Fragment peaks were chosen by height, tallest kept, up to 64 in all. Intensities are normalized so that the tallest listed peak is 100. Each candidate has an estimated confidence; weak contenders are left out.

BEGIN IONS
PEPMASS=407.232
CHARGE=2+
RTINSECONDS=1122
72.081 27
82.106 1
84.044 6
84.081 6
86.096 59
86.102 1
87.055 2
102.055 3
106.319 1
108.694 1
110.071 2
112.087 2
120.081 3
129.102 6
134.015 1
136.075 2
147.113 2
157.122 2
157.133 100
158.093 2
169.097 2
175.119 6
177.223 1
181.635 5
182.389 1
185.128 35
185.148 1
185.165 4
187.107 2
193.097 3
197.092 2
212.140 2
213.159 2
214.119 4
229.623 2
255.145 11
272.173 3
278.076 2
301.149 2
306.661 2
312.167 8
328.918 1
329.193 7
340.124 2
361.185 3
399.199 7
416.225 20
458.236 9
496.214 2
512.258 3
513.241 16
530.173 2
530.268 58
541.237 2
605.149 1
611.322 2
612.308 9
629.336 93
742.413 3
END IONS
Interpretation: AIVNSGPR
P(correct): 99%
Modifications: none; Chemical formula: C34H60N12O11; Monoisotopic mass: 812.4505 Da; Intensity explained: 85%; Bonds covered: 7 of 7; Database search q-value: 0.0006; Specificity: one end was not made by the enzyme; Order not shown by the fragments: none
Annotation:
* 175.119 = y1
* 272.173 = y2
* 329.193 = y3
* 416.225 = y4
* 530.268 = y5
* 629.336 = y6
* 742.413 = y7
* 185.128 = b2
* 158.093 = y1-NH3
* 255.145 = y2-NH3
* 312.167 = y3-NH3
* 399.199 = y4-NH3
* 512.258 = y5-H2O
* 513.241 = y5-NH3
* 611.322 = y6-H2O
* 612.308 = y6-NH3
* 306.661 = y6-NH3++
* 157.133 = a2
* 185.165 = internal IV-CO
* 213.159 = internal IV
* 214.119 = internal VN
* 301.149 = internal VNS
* 72.081 = imm(V)
* 86.096 = imm(L/I)
* 87.055 = imm(N)
* 112.087 = imm(R-NH3)

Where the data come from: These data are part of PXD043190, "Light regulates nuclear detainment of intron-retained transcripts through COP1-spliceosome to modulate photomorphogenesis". Source species: Arabidopsis thaliana. Sample details: genotype: DCS2 overexpression (YFP tag); treatment: immunoprecipitation bait DCS2 (YFP tag). Proteins were digested with trypsin. Instrument: Orbitrap Fusion, HCD.